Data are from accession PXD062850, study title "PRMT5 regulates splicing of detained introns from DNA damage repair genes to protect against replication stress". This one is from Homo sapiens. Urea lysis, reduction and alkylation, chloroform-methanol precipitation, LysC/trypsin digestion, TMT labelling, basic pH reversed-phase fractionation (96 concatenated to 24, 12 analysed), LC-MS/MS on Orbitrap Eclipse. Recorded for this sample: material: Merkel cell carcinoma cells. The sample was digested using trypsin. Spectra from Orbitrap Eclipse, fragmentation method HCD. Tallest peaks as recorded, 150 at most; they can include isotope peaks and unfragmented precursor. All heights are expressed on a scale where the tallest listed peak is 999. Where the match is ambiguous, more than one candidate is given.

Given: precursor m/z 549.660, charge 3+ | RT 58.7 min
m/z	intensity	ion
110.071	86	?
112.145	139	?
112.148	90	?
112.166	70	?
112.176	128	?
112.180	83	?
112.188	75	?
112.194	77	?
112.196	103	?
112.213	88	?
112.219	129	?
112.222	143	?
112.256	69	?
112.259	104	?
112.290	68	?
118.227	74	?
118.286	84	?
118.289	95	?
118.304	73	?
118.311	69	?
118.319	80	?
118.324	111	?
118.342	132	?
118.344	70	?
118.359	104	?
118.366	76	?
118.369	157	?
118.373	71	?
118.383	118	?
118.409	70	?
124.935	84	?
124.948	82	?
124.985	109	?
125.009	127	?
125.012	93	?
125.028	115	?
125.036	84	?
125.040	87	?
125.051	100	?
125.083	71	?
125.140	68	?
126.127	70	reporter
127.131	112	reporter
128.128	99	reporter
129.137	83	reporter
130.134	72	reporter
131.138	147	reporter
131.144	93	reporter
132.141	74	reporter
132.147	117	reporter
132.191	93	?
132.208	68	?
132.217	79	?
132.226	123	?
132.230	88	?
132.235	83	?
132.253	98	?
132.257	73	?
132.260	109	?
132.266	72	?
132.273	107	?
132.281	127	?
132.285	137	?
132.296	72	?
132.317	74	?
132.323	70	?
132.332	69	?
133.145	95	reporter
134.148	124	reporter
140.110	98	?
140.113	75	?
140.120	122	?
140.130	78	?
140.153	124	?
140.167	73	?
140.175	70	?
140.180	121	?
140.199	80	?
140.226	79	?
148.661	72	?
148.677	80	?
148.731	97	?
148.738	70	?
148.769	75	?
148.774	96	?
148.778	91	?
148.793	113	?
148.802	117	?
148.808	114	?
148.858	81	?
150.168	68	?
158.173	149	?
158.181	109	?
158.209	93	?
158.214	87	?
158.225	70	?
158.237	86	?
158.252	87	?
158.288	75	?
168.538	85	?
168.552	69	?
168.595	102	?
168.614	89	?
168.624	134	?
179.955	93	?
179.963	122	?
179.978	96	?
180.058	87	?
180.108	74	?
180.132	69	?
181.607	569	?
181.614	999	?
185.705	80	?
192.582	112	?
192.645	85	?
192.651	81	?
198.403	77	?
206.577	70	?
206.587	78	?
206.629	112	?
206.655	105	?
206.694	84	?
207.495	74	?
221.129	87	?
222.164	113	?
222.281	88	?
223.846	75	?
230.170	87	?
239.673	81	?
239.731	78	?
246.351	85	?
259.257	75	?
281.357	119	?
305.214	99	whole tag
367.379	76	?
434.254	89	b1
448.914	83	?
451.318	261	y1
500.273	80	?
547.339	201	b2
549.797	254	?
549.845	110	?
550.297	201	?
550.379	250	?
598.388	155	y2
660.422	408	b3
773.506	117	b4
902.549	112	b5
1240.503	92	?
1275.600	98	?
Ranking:
1) (+304.21)-EILLEM(+15.99)FK(+304.21), probability 0.90
PTMs: a TMTpro tag on the N-terminus, oxidation on M6 and a TMTpro tag on K8
Molecular formula: C64[13C]14H129N11[15N]4O20S
Explained intensity: 15%
Cleavages seen: 7 of 7
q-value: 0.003
Source protein: Threonine--tRNA ligase 2, cytoplasmic (TARS3, A2RTX5)
Residues: 303-310
Order not shown by the fragments: none